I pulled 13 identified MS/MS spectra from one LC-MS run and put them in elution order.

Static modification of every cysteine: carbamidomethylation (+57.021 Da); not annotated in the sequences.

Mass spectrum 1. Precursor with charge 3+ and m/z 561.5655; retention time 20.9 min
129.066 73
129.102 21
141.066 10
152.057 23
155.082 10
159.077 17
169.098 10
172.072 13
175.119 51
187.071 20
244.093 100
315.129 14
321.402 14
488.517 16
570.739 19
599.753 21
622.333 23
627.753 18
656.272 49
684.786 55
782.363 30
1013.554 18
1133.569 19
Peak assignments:
175.119 → y1
622.333 → y5
782.363 → y6
570.739 → y10++
627.753 → y12++
656.272 → y13++
684.786 → y14++
129.066 → b2
244.093 → b3
315.129 → b4
159.077 → internal AD-CO
172.072 → internal GGG
187.071 → internal AD
Likeliest peptide: GADAGGGGGGDECGDFKR
ID confidence: 0.99
Other contenders: none
Molecular formula: C65H99N23O28S | Neutral mass: 1681.675 Da | Residues whose order the peaks leave open: G1-A2, G9-E12, G14-K17

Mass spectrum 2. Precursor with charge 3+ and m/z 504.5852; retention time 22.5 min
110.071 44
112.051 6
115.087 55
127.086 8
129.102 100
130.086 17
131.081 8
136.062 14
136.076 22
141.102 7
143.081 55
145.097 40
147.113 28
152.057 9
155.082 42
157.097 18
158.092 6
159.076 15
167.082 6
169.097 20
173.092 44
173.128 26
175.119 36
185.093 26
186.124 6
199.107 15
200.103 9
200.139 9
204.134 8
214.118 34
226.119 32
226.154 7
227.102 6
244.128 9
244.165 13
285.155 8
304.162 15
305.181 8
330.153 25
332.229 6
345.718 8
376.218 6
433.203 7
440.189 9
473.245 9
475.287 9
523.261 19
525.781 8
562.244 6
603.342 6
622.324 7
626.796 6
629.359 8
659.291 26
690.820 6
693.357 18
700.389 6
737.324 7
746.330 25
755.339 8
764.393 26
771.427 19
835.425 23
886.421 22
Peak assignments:
175.119 → y1
304.162 → y2
433.203 → y3
562.244 → y4
330.153 → y5++
746.330 → y6
226.154 → b2
158.092 → y1-NH3
Likeliest peptide: KPKPSPMSPEEER
ID confidence: 0.90
Other contenders: none
Molecular formula: C64H106N18O22S | Neutral mass: 1510.734 Da | Residues whose order the peaks leave open: K1-P2, K3-M7

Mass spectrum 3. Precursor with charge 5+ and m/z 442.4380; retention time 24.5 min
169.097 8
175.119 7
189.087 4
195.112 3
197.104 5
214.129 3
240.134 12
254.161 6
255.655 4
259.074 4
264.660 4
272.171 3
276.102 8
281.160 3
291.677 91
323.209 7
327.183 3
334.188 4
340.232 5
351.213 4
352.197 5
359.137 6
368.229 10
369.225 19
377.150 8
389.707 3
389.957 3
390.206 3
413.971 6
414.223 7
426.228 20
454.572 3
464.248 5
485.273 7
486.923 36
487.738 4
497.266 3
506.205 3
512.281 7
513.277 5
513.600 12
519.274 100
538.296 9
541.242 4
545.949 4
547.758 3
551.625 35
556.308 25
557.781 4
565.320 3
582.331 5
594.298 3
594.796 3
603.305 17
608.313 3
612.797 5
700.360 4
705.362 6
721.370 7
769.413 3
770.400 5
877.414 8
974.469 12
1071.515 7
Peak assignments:
175.119 → y1
272.171 → y2
369.225 → y3
291.677 → y5++
426.228 → y8++
603.305 → y12++
454.572 → y13+++
486.923 → y14+++
519.274 → y15+++
551.625 → y16+++
189.087 → b2
485.273 → b5
556.308 → b6
327.183 → b7++
254.161 → y2-H2O
351.213 → y3-H2O
352.197 → y3-NH3
565.320 → y5-NH3
594.298 → y12-H2O++
594.796 → y12-NH3++
721.370 → y14-NH3++
538.296 → b6-H2O
169.097 → internal PA
195.112 → internal PP
214.129 → internal GR
240.134 → internal PAA
368.229 → internal KPAA
608.313 → internal PRPGAE
Likeliest peptide: STKPAAPPPRPGAEGPDGRPPR
ID confidence: 0.99
Other contenders: none
Molecular formula: C95H154N32O29 | Neutral mass: 2207.154 Da | Residues whose order the peaks leave open: S1-T2, K3-A5, P11-E14, G15-D17, G18-R19

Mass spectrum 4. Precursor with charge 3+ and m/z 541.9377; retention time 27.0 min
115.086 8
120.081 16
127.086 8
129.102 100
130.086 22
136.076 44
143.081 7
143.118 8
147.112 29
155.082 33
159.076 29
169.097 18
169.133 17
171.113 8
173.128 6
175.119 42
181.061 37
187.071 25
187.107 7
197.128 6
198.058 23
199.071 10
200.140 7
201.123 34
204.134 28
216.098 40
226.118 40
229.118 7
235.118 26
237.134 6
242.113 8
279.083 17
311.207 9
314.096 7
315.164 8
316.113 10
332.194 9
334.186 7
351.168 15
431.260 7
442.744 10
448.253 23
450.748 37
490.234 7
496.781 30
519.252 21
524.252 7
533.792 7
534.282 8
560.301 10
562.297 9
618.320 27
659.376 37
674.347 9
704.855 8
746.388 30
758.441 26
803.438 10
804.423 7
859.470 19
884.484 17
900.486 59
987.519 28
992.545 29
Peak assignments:
147.112 → y1
204.134 → y2
332.194 → y3
431.260 → y4
560.301 → y5
659.376 → y6
758.441 → y7
448.253 → y8++
992.545 → y9
496.781 → y9++
704.855 → y13++
216.098 → b2
129.102 → y1-H2O
130.086 → y1-NH3
187.107 → y2-NH3
315.164 → y3-NH3
199.071 → b2-NH3
314.096 → b3-NH3
316.113 → internal DAE
334.186 → internal PHV
562.297 → internal PHVVE
Likeliest peptide: SQDAETPHVVEVQGK
ID confidence: 0.99
Other contenders: none
Molecular formula: C68H110N20O26 | Neutral mass: 1622.791 Da | Residues whose order the peaks leave open: S1-Q2, D3-T6

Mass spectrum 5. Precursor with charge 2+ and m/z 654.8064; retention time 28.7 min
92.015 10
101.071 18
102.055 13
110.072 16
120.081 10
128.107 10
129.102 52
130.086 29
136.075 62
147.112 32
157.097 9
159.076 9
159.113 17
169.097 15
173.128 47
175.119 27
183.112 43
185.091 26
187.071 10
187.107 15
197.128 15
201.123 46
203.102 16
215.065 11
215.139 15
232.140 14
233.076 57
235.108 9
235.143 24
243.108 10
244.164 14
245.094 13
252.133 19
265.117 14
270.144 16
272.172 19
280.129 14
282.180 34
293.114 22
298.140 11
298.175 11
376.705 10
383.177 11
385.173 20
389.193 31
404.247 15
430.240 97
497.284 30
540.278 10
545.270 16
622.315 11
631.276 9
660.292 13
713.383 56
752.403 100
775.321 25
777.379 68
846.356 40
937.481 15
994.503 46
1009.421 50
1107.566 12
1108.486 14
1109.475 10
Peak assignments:
175.119 → y1
232.140 → y2
430.240 → y4
545.270 → y5
660.292 → y6
775.321 → y7
846.356 → y8
1009.421 → y9
1108.486 → y10
201.123 → b2
183.112 → b2-H2O
282.180 → b3-H2O
173.128 → a2
136.075 → immonium Y
Likeliest peptide: VTVYADDDPTGR
ID confidence: 0.99
Other contenders: none
Molecular formula: C55H85N15O22 | Neutral mass: 1307.598 Da | Residues whose order the peaks leave open: V1-T2, P9-T10

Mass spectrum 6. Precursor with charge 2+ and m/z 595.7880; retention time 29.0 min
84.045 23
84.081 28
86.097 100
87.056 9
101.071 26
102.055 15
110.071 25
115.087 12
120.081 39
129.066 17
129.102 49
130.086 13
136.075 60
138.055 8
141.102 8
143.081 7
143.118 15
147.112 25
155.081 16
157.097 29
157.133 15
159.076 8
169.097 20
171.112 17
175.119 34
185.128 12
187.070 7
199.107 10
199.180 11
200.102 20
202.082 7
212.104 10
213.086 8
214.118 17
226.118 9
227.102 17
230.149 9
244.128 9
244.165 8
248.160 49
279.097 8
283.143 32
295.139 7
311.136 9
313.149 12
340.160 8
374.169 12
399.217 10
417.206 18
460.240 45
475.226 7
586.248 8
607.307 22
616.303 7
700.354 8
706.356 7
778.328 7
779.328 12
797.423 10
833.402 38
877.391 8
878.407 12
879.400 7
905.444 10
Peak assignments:
147.112 → y1
248.160 → y2
460.240 → y4
607.307 → y5
833.402 → y7
417.206 → y7++
157.097 → b2
244.128 → b3
130.086 → y1-NH3
230.149 → y2-H2O
226.118 → b3-H2O
340.160 → b4-H2O
129.102 → a2
374.169 → internal PEF
586.248 → internal PEFPD
84.045 → immonium E-H2O
84.081 → immonium K-NH3
87.056 → immonium N
102.055 → immonium E
120.081 → immonium F
Likeliest peptide: VGSNPEFPDTK
ID confidence: 0.99
Other contenders: none
Molecular formula: C52H79N13O19 | Neutral mass: 1189.561 Da | Residues whose order the peaks leave open: V1-G2, P5-E6, P8-D9

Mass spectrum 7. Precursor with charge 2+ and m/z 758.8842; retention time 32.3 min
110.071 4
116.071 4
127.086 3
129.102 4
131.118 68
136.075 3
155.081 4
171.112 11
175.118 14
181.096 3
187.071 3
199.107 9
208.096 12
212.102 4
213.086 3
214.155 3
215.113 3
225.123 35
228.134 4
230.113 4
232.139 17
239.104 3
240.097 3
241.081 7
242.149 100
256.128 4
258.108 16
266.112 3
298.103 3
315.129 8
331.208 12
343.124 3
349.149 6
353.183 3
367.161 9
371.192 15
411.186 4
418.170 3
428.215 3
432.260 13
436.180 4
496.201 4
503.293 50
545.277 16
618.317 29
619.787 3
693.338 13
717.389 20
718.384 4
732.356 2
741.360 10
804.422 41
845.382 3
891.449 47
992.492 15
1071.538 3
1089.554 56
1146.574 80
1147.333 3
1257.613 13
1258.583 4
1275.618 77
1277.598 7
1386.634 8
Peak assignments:
175.118 → y1
232.139 → y2
331.208 → y3
432.260 → y4
503.293 → y5
618.317 → y6
717.389 → y7
804.422 → y8
891.449 → y9
992.492 → y10
1089.554 → y11
545.277 → y11++
1146.574 → y12
1275.618 → y13
242.149 → b2
371.192 → b3
428.215 → b4
215.113 → y2-NH3
1071.538 → y11-H2O
1257.613 → y13-H2O
1258.583 → y13-NH3
1386.634 → y14-NH3
693.338 → y14-H2O++
225.123 → b2-NH3
353.183 → b3-H2O
411.186 → b4-NH3
214.155 → a2
127.086 → internal GP-CO
155.081 → internal GP
171.112 → internal PT-CO
181.096 → internal PT-H2O
187.071 → internal EG
199.107 → internal PT
230.113 → internal QE-CO
240.097 → internal QE-H2O
256.128 → internal GPT
258.108 → internal QE
315.129 → internal QEG
Likeliest peptide: LQEGPTSSVDATVGR
ID confidence: 0.99
Other contenders: none
Molecular formula: C62H105N19O25 | Neutral mass: 1515.754 Da | Residues whose order the peaks leave open: L1-Q2

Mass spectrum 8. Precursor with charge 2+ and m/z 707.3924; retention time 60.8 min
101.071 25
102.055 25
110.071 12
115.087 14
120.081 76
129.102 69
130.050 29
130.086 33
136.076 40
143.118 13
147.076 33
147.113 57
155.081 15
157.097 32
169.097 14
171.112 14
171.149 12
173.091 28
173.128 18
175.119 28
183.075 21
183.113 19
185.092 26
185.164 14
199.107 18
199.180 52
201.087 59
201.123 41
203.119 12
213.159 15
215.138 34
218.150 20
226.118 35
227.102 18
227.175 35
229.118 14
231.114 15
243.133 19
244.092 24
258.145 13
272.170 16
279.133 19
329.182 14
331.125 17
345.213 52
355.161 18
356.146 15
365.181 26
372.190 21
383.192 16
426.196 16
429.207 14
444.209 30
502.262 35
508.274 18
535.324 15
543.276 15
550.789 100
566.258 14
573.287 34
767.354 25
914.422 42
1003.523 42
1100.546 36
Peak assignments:
147.113 → y1
535.324 → y4
1003.523 → y8
502.262 → y8++
550.789 → y9++
227.175 → b2
129.102 → y1-H2O
130.086 → y1-NH3
199.180 → a2
566.258 → internal PPQQD
101.071 → immonium Q
120.081 → immonium F
Likeliest peptide: LLSPPQQDFQLK
ID confidence: 0.90
Other contenders: none
Molecular formula: C65H104N16O19 | Neutral mass: 1412.770 Da | Residues whose order the peaks leave open: P5-D8, F9-L11

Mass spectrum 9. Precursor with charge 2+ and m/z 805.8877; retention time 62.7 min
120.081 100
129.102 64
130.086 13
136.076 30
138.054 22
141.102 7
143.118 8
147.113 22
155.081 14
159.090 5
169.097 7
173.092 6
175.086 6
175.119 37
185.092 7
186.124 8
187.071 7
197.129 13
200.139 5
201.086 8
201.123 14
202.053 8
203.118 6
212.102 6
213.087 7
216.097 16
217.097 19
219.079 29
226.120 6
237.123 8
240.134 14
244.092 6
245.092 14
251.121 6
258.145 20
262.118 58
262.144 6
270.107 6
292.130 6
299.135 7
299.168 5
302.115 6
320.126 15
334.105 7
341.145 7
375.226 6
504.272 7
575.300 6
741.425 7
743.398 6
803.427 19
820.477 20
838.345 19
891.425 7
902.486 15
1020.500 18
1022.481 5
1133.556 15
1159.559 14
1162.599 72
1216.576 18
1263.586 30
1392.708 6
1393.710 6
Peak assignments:
175.119 → y1
504.272 → y4
803.427 → y7
902.486 → y8
1162.599 → y10
1392.708 → y12
219.079 → b2
320.126 → b3
155.081 → b2-CH4SO
302.115 → b3-H2O
292.130 → a3
136.076 → immonium Y
1393.710 → y12 isotope
Likeliest peptide: AM(ox)TEPYVGEIISER
ID confidence: 0.99
Other contenders: none
Molecular formula: C69H111N17O25S | Neutral mass: 1609.761 Da | Residues whose order the peaks leave open: A1-M2, P5-Y6, G8-I10, I11-E13

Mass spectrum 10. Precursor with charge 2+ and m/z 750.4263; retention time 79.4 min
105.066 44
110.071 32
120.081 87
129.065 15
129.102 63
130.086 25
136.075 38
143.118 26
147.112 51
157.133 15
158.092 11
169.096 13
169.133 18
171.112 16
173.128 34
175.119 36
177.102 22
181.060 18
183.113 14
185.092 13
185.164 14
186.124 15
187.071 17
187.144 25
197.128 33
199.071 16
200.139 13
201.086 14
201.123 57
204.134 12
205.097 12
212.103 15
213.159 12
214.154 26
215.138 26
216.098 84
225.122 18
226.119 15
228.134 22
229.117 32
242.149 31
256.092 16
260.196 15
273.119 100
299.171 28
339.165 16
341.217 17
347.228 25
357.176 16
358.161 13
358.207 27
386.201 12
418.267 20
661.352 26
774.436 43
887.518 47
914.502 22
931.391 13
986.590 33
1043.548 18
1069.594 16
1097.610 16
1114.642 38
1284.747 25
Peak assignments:
147.112 → y1
260.196 → y2
347.228 → y3
418.267 → y4
661.352 → y6
774.436 → y7
887.518 → y8
986.590 → y9
1114.642 → y10
1284.747 → y12
216.098 → b2
273.119 → b3
386.201 → b4
129.102 → y1-H2O
130.086 → y1-NH3
1097.610 → y10-NH3
199.071 → b2-NH3
256.092 → b3-NH3
358.207 → a4
299.171 → internal QGI
339.165 → internal LNE-H2O
341.217 → internal IQV
357.176 → internal LNE
Likeliest peptide: SQGIQVILNEASLK
ID confidence: 0.99
Other contenders: none
Molecular formula: C65H114N18O22 | Neutral mass: 1498.838 Da | Residues whose order the peaks leave open: S1-Q2, N9-E10

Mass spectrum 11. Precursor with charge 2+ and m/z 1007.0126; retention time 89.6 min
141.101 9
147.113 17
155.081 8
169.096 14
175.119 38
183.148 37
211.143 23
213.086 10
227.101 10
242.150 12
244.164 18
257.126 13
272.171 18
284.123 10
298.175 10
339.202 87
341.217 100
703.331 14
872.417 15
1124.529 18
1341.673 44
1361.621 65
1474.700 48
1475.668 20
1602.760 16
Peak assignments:
147.113 → y1
244.164 → y2
341.217 → y3
872.417 → y8
1361.621 → y12
1474.700 → y13
1602.760 → y14
298.175 → b3
183.148 → internal PL-CO
211.143 → internal PL
242.150 → internal LQ
339.202 → internal PLQ
Likeliest peptide: LSPLQICTDLGLCSNPPK
ID confidence: 0.90
Other contenders: none
Molecular formula: C86H145N23O28S2 | Neutral mass: 2012.011 Da | Residues whose order the peaks leave open: L1-P3, C7-L10, G11-N15

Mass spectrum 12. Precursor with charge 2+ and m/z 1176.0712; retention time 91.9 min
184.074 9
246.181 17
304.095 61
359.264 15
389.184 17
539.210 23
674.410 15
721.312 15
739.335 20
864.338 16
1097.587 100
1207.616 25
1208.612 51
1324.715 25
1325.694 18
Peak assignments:
246.181 → y2
359.264 → y3
674.410 → y6
1097.587 → y9
1324.715 → y11
304.095 → b3
1208.612 → y10-NH3
389.184 → internal QPY
539.210 → internal PYYD
Likeliest peptide: MDGIGYSGM(ox)VVQPYYDSLLVK
ID confidence: 0.85
Other contenders: M(ox)DGIGYSGMVVQPYYDSLLVK 0.05
Too few site-determining ions to place the modification firmly.
Molecular formula: C106H163N23O33S2 | Neutral mass: 2350.128 Da | Residues whose order the peaks leave open: M1-G3, I4-V10, V11-Q12, P13-Y15, D16-L18, V20-K21

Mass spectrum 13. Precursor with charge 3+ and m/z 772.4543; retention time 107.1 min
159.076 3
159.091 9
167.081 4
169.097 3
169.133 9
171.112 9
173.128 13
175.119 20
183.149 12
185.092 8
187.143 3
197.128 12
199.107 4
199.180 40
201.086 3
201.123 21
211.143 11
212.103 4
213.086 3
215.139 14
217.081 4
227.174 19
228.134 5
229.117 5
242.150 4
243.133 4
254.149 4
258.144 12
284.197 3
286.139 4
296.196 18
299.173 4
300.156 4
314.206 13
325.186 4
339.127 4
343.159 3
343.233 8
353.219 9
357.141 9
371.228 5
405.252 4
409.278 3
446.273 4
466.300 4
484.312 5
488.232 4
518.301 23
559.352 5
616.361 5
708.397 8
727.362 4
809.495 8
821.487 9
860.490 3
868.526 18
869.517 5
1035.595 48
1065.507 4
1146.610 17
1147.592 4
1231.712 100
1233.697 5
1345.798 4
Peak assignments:
175.119 → y1
868.526 → y8
211.143 → b2
353.219 → b4
708.397 → b9
821.487 → b10
183.149 → a2
Likeliest peptide: IPAAVGGAALVGQLTQPLVVGLDR
ID confidence: 0.90
Other contenders: none
Molecular formula: C104H179N29O30 | Neutral mass: 2314.341 Da | Residues whose order the peaks leave open: I1-P2, V5-A9, V11-Q16, P17-D23

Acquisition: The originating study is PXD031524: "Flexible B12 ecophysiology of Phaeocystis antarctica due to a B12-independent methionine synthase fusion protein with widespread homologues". The analysed material came from Phaeocystis antarctica. For digestion, trypsin was used. The instrument in this experiment was Q Exactive.